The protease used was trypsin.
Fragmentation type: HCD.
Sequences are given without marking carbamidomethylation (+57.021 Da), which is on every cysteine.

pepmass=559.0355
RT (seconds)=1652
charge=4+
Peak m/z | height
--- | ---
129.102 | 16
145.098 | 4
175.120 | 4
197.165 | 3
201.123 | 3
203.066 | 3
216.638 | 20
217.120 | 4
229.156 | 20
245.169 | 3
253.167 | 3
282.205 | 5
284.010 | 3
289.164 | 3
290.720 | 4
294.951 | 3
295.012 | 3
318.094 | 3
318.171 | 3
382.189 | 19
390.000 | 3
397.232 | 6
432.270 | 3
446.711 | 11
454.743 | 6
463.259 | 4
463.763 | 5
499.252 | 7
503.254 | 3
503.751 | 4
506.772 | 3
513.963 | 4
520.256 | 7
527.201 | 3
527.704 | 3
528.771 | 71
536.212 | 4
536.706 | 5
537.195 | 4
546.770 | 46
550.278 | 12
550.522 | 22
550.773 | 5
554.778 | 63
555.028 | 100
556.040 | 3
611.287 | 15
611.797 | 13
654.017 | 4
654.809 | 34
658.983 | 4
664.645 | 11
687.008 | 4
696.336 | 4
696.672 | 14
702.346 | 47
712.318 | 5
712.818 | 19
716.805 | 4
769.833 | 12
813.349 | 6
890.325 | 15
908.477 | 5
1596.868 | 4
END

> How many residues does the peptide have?
Length: 19 residues.

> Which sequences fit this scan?
KLRPISDDSESIEESDTRR (99%)

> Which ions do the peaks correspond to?
175.120 (y1+), 201.123 (IS internal), 203.066 (SD internal), 216.638 (y3++), 318.094 (SDD internal), 382.189 (y6++), 397.232 (b7-NH3++), 432.270 (y3+), 446.711 (y7++), 454.743 (b8-NH3++), 463.259 (b8++), 503.254 (y8++), 506.772 (b9++), 546.770 (y9++), 554.778 (precursor-NH3++++), 555.028 (precursor-NH3++++ isotope), 611.287 (y10++), 654.809 (y11++), 664.645 (y17+++), 687.008 (b18+++), 702.346 (y18+++), 712.318 (y12++), 769.833 (y13++), 813.349 (y14++), 908.477 (b8-NH3+)

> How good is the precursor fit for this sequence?
Referenced to the computed m/z of 559.0318, the error is +6.6 ppm.

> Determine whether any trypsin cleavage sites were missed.
2, namely after K1 and R18.

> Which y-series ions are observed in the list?
y1, y3, y6, y7, y8, y9, y10, y11, y12, y13, y14, y17 and y18.

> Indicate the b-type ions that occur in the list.
b8, b9 and b18.